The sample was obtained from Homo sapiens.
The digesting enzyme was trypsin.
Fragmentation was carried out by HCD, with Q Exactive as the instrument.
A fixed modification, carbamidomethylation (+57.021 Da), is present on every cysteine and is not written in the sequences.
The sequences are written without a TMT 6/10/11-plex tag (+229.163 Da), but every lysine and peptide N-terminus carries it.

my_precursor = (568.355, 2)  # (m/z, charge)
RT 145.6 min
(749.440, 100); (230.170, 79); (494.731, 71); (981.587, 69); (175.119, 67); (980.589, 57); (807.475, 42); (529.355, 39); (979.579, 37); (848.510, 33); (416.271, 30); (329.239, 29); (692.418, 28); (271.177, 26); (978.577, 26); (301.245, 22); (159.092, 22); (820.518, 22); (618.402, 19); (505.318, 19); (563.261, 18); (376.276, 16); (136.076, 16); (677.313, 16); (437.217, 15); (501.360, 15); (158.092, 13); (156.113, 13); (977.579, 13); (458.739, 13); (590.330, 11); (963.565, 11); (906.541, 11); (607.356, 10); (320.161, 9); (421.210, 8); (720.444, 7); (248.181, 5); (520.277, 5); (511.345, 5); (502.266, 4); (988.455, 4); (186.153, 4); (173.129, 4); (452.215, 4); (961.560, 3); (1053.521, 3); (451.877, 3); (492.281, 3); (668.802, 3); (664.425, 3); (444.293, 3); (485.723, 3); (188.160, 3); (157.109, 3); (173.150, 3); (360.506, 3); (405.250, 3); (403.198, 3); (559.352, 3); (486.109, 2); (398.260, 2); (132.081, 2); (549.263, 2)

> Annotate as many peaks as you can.
749.440 is b5; 230.170 is intact tag; 175.119 is y1; 807.475 is y7; 529.355 is b3; 848.510 is b6; 416.271 is b2; 329.239 is b1; 692.418 is b4; 271.177 is y2-NH3; 301.245 is a1; 820.518 is a6; 136.076 is immonium Y; 501.360 is a3; 158.092 is y1-NH3; 590.330 is y5-NH3; 607.356 is y5; 320.161 is internal YGV; 421.210 is internal SIYG; 720.444 is y6; 511.345 is b3-H2O; 664.425 is a4; 444.293 is y4; 157.109 is y1-H2O; 559.352 is prec-H2O++; 398.260 is b2-H2O

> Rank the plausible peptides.
VSIYGVIR
Certainty: 0.99